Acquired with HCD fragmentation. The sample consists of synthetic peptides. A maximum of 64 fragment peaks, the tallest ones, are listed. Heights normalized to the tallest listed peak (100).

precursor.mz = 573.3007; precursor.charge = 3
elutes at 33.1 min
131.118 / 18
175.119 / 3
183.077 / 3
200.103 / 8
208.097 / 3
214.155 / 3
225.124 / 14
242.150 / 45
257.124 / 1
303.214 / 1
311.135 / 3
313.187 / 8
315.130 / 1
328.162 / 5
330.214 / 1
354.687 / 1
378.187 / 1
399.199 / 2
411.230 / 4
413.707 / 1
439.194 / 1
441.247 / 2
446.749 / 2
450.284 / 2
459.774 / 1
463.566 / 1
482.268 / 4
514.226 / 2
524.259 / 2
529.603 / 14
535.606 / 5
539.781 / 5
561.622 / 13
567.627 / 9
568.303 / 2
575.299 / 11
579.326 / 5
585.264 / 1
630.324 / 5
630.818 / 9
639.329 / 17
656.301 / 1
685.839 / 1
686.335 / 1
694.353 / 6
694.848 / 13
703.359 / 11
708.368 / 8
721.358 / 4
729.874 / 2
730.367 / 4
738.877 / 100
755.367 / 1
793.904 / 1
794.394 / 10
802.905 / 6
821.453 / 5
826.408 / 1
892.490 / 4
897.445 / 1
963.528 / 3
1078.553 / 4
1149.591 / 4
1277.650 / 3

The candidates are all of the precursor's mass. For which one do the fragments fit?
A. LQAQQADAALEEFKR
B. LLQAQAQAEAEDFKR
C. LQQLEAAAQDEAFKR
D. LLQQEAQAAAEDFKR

A

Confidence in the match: 99%
Explained peaks: y1 175.119; internal-QA 200.103; a2 214.155; b2-NH3 225.124; b2 242.150; internal-QQ 257.124; y2 303.214; b3 313.187; internal-QAD 315.130; internal-QAQ 328.162; y5++ 354.687; internal-AQQA 399.199; y6++ 411.230; b4 441.247; y7++ 446.749; y3 450.284; y8++ 482.268; y14+++ 535.606; y9++ 539.781; parent-NH3+++ 567.627; y10++ 575.299; y4 579.326; y11-H2O++ 630.324; y11-NH3++ 630.818; y11++ 639.329; y12-H2O++ 694.353; y12-NH3++ 694.848; y12++ 703.359; y5 708.368; y13-H2O++ 729.874; y13-NH3++ 730.367; y13++ 738.877; b7 755.367; y14-H2O++ 793.904; y14-NH3++ 794.394; y14++ 802.905; y6 821.453; b8 826.408; y7 892.490; b9 897.445; y8 963.528; y9 1078.553; y10 1149.591; y11 1277.650